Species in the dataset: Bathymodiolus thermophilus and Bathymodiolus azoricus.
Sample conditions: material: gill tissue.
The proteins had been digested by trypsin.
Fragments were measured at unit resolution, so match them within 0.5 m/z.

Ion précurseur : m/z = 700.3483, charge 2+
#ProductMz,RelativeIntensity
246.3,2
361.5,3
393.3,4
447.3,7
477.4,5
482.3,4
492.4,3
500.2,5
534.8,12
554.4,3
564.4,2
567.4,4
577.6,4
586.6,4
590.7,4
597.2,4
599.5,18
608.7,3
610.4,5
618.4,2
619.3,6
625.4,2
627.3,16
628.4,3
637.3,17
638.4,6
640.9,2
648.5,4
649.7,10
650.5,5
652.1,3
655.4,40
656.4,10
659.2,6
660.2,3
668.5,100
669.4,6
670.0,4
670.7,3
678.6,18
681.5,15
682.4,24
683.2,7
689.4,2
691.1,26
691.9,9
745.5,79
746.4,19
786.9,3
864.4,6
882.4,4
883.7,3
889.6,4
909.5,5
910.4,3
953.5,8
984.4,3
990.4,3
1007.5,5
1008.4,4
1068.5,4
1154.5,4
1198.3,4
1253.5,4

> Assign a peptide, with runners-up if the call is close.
{"TTEDAHPGVVM[Oxidation]VK": "almost certain"}

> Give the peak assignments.
| m/z | ion |
|---|---|
| 246.3 | y2 |
| 393.3 | y3 |
| 447.3 | b4 |
| 477.4 | y9^2 |
| 492.4 | y4 |
| 500.2 | b5-H2O |
| 534.8 | y10^2 |
| 599.5 | y11^2 |
| 627.3 | a6 or b12^2 |
| 637.3 | b6-H2O |
| 638.4 | b6-H2O isotope |
| 648.5 | y6 |
| 649.7 | y12^2 |
| 655.4 | b6 |
| 656.4 | b6 isotope |
| 691.1 | precursor-H2O^2 |
| 745.5 | y7 |
| 746.4 | y7 isotope |
| 882.4 | y8 |
| 953.5 | y9 |
| 1007.5 | b10 |
| 1008.4 | b10 isotope |
| 1068.5 | y10 |
| 1154.5 | b11 |
| 1253.5 | b12 |

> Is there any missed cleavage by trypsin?
Missed cleavages: none.

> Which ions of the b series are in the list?
b4, b6, b10, b11 and b12.